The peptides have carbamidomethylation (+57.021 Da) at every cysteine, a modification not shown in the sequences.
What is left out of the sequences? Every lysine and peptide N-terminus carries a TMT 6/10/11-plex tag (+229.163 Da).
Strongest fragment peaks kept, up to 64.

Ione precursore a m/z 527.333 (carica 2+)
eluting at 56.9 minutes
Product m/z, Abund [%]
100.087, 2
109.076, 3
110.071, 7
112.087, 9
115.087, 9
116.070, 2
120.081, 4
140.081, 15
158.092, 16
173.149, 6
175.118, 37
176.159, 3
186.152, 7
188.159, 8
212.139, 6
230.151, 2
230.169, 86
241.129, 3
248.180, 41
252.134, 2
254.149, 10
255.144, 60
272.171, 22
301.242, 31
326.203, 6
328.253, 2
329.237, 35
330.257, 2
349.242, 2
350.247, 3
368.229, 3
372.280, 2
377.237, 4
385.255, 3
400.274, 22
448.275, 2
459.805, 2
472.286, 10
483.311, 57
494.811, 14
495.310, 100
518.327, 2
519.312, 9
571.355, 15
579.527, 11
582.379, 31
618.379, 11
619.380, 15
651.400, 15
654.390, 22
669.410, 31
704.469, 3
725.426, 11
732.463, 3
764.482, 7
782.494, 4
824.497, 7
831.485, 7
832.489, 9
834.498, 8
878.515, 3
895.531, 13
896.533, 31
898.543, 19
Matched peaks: imm R-NH3 (112.087), y1-NH3 (158.092), y1 (175.118), tag ion (230.169), int(AT[Dehydrated]V) (254.149), y2-NH3 (255.144), y2 (272.171), a1 (301.242), b1 (329.237), y3-NH3 (368.229), a2 (372.280), y3 (385.255), b2 (400.274), y4 (472.286), b3 (483.311), precursor-H2O^2 (518.327), y5 (571.355), b4 (582.379), b5-H2O (651.400), y6 (654.390), b5 (669.410), y7 (725.426), b6-H2O (764.482), b6 (782.494)
Candidate: VAT[Dehydrated]VSLPR [0.90]
PTMs: dehydration on T3 | Formula: C45[13C]4H85N12[15N]O12 | Calculated monoisotopic mass: 1052.6545 Da | Cleavages seen: 7 of 7 | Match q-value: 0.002 | Protein: Trypsin (P00761) | Location: 108-115 | Precursor neutral mass: 1052.651 Da | Residues whose order the peaks leave open: none

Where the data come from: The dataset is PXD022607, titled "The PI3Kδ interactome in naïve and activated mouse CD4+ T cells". The analysed material came from Mus musculus. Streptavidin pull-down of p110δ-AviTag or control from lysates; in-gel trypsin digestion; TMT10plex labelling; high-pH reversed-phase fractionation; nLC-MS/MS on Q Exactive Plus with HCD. Digestion enzyme: trypsin. Instrument: Q Exactive Plus, HCD.